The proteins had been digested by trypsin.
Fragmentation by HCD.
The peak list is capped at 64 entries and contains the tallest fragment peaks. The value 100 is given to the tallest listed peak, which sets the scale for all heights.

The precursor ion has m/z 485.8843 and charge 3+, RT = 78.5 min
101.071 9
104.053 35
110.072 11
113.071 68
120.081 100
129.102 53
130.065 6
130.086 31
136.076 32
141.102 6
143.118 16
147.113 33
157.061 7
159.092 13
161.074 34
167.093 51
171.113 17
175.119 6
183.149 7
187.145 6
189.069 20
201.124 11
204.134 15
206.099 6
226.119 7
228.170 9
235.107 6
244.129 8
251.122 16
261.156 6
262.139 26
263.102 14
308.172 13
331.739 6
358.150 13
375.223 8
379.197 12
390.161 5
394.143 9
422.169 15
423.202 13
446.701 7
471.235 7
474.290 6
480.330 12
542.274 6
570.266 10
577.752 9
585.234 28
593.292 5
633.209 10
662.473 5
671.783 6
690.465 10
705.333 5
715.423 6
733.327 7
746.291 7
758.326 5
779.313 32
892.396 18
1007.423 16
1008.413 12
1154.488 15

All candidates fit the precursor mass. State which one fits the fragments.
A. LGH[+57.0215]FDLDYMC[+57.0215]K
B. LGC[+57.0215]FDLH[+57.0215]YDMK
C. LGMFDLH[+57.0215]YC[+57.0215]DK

LGMFDLH[+57.0215]YC[+57.0215]DK, choice C.

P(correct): 90%
Peak identities:
104.053: imm. M
110.072: imm. H
120.081: imm. F
129.102: y1-H2O
130.086: y1-NH3
136.076: imm. Y
143.118: a2
147.113: y1
161.074: int(GM-CO)
171.113: b2
189.069: int(GM)
235.107: int(FD-CO)
244.129: y2-H2O
262.139: y2
263.102: int(FD)
308.172: int(LH[+57.0215])
358.150: int(H[+57.0215]Y)
390.161: y5^2
394.143: int(MFD)
422.169: y3
446.701: y6^2
471.235: int(LH[+57.0215]Y)
570.266: int(FDLH[+57.0215])
577.752: y8^2
585.234: y4
633.209: int(H[+57.0215]YC[+57.0215]D)
671.783: y10^2
779.313: y5
892.396: y6
1007.423: y7
1154.488: y8